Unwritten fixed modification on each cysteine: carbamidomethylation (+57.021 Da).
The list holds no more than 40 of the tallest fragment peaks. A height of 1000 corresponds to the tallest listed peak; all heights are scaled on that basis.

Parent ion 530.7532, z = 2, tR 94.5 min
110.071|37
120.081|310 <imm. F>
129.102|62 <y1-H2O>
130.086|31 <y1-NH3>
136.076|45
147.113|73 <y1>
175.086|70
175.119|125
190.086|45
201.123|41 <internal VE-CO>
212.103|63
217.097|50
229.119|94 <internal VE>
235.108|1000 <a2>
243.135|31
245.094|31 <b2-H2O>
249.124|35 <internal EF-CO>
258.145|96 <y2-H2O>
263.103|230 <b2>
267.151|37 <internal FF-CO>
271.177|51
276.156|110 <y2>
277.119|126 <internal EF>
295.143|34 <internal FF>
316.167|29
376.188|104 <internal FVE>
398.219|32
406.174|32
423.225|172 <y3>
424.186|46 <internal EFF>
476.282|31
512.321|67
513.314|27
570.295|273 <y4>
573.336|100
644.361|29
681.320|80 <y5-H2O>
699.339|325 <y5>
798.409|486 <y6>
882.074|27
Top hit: DFVEFFEK (high)
Elemental formula: C52H69N9O15 | Theoretical neutral mass: 1059.4913 Da | Precursor error: +0.5 ppm | Share of listed intensity explained: 81% | Backbone bonds with an ion: 6 of 7 | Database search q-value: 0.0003 | Protein match: Letm1 RBD domain-containing protein (g.16804, A0A1B6F424) | Residues: 95-102 | Order not fixed by the main ion series: D1-F2

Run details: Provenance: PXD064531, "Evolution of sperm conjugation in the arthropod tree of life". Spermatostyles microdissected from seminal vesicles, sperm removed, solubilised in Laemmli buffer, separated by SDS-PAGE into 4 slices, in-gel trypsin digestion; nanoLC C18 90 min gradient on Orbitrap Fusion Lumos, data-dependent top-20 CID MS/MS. Experimental condition: organism: Cuerna striata; material: spermatostyles (pooled from several males); extract: SDS-PAGE gel slice, in-gel tryptic digest; fraction: gel slice 3. Proteins were digested with trypsin. MS used: Orbitrap Fusion Lumos.